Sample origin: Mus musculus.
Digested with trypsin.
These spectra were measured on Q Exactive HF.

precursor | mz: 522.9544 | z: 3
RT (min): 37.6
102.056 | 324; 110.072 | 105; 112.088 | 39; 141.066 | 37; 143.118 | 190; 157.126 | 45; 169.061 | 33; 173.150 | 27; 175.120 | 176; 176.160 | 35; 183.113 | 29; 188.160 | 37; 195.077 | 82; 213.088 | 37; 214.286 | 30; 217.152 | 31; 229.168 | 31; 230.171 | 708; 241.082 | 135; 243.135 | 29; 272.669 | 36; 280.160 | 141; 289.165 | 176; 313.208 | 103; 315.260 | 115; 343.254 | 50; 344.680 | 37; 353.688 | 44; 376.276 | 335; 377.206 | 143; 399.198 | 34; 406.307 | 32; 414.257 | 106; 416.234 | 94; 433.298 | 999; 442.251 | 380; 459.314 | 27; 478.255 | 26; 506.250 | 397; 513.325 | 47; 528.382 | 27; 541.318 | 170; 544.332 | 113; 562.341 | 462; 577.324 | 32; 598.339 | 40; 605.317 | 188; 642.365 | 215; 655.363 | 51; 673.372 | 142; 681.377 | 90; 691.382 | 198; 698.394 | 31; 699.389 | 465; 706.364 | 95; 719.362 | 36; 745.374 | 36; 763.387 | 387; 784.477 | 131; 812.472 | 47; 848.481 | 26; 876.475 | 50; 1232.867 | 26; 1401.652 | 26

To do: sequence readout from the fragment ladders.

Precursor (3+) at m/z 522.9544: neutral mass 1565.841 Da.

y series, C-terminal residue first, counted from water plus a proton (19.018):
y1 376.276: +357.258 = K(+229.16)
y2 433.298: +57.022 = G
y3 562.341: +129.043 = E
y4 691.382: +129.041 = E
From: last y ion; to: whole peptide (MH+); difference: 875.47 = residues not identified by this step

b ions in order from the N-terminus, measured from a proton (1.007):
b1 377.206: +376.199 = M(+15.99) with the terminal +229.16
b2 506.250: +129.044 = E
b3 605.317: +99.067 = V
b4 706.364: +101.047 = T
b5 763.387: +57.023 = G
b6 876.475: +113.088 = L/I

[+229.1629]-M[+15.9949]EVTGLEEGK[+229.1629] is the matched peptide, and its calculated mass is 1565.838 Da. The mass differences alone cannot distinguish L from I.

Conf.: 99%
Peaks accounted for:
433.298 → y2
230.171 → cleaved tag
699.389 → b5-CH4SO
562.341 → y3
506.250 → b2
763.387 → b5
442.251 → b2-CH4SO
376.276 → y1
102.056 → E immonium
642.365 → b4-CH4SO
691.382 → y4
605.317 → b3
541.318 → b3-CH4SO
377.206 → b1
673.372 → y4-H2O
544.332 → y3-H2O
706.364 → b4
876.475 → b6
812.472 → b6-CH4SO
272.669 → y3-H2O^2+
745.374 → b5-H2O
577.324 → a3
217.152 → y2^2+
243.135 → internal-LE
848.481 → a6
478.255 → a2